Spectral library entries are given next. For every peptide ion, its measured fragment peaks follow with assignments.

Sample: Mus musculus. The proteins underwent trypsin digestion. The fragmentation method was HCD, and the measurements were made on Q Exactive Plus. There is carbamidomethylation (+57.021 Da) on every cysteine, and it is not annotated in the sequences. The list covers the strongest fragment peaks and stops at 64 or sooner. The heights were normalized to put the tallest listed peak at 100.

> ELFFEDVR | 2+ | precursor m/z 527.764
74.061|7
84.045|10 (imm(E-H2O))
84.081|10
86.097|90 (imm(L/I))
87.056|4
88.040|5 (imm(D))
91.055|5
101.071|7
102.055|7 (a1)
104.053|4
110.071|16
119.049|4
120.081|68 (imm(F))
129.102|12
130.086|6
133.043|3
136.076|100
143.118|7
147.044|7
147.113|7
158.092|5 (y1-NH3)
159.091|8
169.133|3
171.113|4
173.128|6
175.119|26 (y1)
177.102|3
181.097|30
183.149|4
185.165|4
187.144|3
197.128|8
200.139|6
201.123|13
215.139|21 (a2)
219.113|5
225.123|3 (b2-H2O)
227.174|4
229.117|5
243.133|6 (b2)
244.093|4
267.115|4
267.148|4
274.187|26 (y2)
275.101|6
292.129|8
305.159|6
322.186|7
342.203|5
389.207|3
407.156|8
421.255|8
436.752|5
518.255|9 (y4)
534.339|15
647.422|17
663.326|3
665.324|14 (y5)
761.349|3
762.449|37
812.390|10 (y6)
826.392|4
873.482|9
890.508|5
Confidence in the match: 99%

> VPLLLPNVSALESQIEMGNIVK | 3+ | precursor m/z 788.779
175.118|10
183.148|12 (int. PL-CO)
197.128|15 (b2)
199.071|10
199.180|17
211.143|15 (int. PL)
212.102|15 (int. PN)
216.097|28 (int. SQ)
243.133|25 (int. LE)
246.180|22 (y2)
285.155|12 (int. GNI)
289.084|14
310.211|12 (b3)
311.170|20 (int. PNV)
324.227|38 (int. PLL)
327.129|12
360.157|14
380.191|10
388.153|32
395.301|13 (a4)
423.295|31 (b4)
437.311|35 (int. PLLL)
458.284|46
473.307|9 (y4)
487.218|17
493.803|31
507.271|10 (y9-H2O++)
508.384|16 (a5)
527.224|11
530.328|40 (y5)
536.379|61 (b5)
545.234|13
564.286|25
582.322|12 (int. PNVSAL)
635.323|33
661.368|49 (y6)
711.365|16
734.390|29
747.475|41 (b7)
772.399|19 (y7-H2O)
790.410|100 (y7)
802.476|15
819.380|12
846.548|23 (b8)
847.495|14
903.493|74 (y8)
905.514|11
915.565|32 (b9-H2O)
933.580|11 (b9)
986.598|22 (b10-H2O)
1004.611|73 (b10)
1005.631|38
1014.530|24 (y9-NH3)
1031.553|17 (y9)
1032.527|12
1089.568|11
1090.561|21
1106.529|10
1117.696|21 (b11)
1118.566|39
1189.629|10
1221.553|10
1247.615|22 (y11)
1349.614|27
Confidence in the match: 99%

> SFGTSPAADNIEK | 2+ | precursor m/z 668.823
97.473|16
101.071|21
102.055|23 (imm(E))
104.053|15
110.071|21
120.081|45 (imm(F))
129.065|12
129.102|61 (y1-H2O)
130.086|18 (y1-NH3)
136.075|42
147.076|11
147.112|30 (y1)
158.092|10
169.097|17
171.076|14
173.128|32
175.071|11
175.119|44
185.092|11
187.143|31
197.128|16
201.123|15
204.134|14
207.112|100 (a2)
215.138|16
217.082|17
235.107|33 (b2)
240.134|20 (int. PAA)
242.150|11
242.186|10
244.165|35
246.155|24
249.159|22
261.159|11
270.144|10
275.170|10
277.154|12
311.172|10
355.159|11 (int. PAAD)
398.238|11
429.222|20 (y8++)
464.249|18
503.281|14 (y4)
523.294|10
603.304|13
615.795|11
620.831|11
689.336|12
723.355|17
731.357|15
733.363|21
734.353|28
735.368|15
760.374|11 (y7)
857.435|80 (y8)
862.410|28
944.463|29 (y9)
945.451|10
969.425|11
970.440|11
1016.456|12
1060.479|11
1102.535|27 (y11)
1103.514|11
Confidence in the match: 99%

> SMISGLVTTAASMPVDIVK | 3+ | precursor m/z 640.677
136.076|7
143.081|63 (int. AA)
145.097|5 (int. TA-CO)
147.112|11 (y1)
159.091|5
169.133|7 (int. PV-CO)
173.092|5 (int. TA)
173.128|13 (int. IS-CO)
175.119|7
185.092|6
185.164|5
187.143|5
191.084|58 (a2)
197.128|10 (int. PV)
201.123|19 (int. IS)
203.138|8
215.139|5
219.079|50 (b2)
229.118|5 (int. DI)
240.134|6 (int. ISG-H2O)
246.180|5 (y2)
258.144|23 (int. ISG)
312.155|44 (int. PVD)
332.163|9 (b3)
335.709|13 (y6++)
341.218|5
343.235|6
357.213|11 (int. SGLV)
359.266|10 (y3)
371.230|6 (int. ISGL)
397.245|16
425.238|28 (int. PVDI)
427.725|8
440.249|5
458.206|7 (b5-H2O)
474.291|14 (y4)
476.217|5 (b5)
523.289|5
524.308|12 (int. PVDIV)
571.283|5
573.361|5 (y5)
589.299|13 (b6)
593.339|5
594.333|6
612.336|6
636.375|5
670.413|100 (y6)
672.429|5
676.331|5
688.366|9 (b7)
708.480|11
746.363|5
771.407|6 (b8-H2O)
789.417|6 (b8)
792.950|5
801.453|21 (y7)
888.484|40 (y8)
890.479|6
896.448|5
945.473|6
959.520|30 (y9)
1030.560|16 (y10)
1131.608|10 (y11)
1232.653|12 (y12)
Confidence in the match: 99%